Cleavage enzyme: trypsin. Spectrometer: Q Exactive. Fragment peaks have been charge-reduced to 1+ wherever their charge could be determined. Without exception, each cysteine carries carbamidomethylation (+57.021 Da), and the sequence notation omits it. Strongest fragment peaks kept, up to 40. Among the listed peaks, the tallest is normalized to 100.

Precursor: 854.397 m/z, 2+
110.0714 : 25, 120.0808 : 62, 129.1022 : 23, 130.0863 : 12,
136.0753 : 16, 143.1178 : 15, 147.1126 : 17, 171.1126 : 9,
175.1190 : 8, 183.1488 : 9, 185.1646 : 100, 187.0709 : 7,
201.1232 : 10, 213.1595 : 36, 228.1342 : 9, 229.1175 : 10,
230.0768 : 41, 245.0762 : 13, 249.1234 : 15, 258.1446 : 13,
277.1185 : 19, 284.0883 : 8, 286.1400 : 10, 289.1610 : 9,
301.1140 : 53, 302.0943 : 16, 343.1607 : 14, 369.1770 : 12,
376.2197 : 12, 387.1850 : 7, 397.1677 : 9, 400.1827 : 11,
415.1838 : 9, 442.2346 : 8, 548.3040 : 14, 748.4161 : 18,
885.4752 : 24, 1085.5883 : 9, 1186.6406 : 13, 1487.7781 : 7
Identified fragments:
- y1 +R, 175.1190
- y2 +N, 289.1610
- b2 +DL, 229.1175
- b4 +AS, 387.1850
- b4-H2O, 369.1770
- a2, 201.1232
- Imm-H, 110.0714
- Imm-F, 120.0808
- Imm-Y, 136.0753
Best hit: DLASLFHGWYNDNR
Reliability: 0.90
Chemical formula: C77H106N22O23 | Calculated mass: 1706.7801 Da | Intensity explained: 22% | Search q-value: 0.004 | Precursor neutral mass: 1706.779 Da